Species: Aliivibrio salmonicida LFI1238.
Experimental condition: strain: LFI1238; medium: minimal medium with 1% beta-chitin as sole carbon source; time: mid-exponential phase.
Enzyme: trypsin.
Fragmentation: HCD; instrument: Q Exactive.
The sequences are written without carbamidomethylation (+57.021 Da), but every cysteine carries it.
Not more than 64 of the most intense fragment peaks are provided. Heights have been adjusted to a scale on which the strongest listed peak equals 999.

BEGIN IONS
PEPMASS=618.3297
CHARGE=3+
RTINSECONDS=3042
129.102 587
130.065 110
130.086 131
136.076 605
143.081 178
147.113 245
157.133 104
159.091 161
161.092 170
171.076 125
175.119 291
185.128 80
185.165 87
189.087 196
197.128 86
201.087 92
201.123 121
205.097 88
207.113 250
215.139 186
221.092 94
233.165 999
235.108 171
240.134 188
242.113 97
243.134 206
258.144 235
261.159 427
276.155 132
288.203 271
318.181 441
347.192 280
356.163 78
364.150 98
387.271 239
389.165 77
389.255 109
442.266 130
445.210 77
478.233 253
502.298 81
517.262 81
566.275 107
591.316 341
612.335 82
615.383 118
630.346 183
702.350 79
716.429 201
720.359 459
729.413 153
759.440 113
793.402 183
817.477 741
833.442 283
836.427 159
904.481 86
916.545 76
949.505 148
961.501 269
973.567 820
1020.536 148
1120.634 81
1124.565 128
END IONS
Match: STAEKIVYGALELMAEK (prob. 0.99)
PTMs: none
Elemental formula: C82H137N19O27S
Explained intensity: 42%
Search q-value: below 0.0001
Organism: Aliivibrio salmonicida
Observed mass: 1851.967 Da
Order not shown by the fragments: S1-T2, A3-E4
Identified fragments: 136.076: immonium Y; 129.102: y1-18; 720.359: y6; 591.316: y5; 833.442: y7; 347.192: y3; 961.501: y9; 478.233: y4; 147.113: y1; 258.144: y2-18; 189.087: b2; 630.346: b6; 161.092: a2; 729.413: b7; 949.505: b9; 1020.536: b10; 276.155: y2; 130.086: y1-17; 442.266: AEKI internal; 1124.565: y10; 171.076: b2-18; 242.113: b3-18; 904.481: y8; 517.262: b5; 702.350: y6-18; 389.165: b4; 445.210: ELMA internal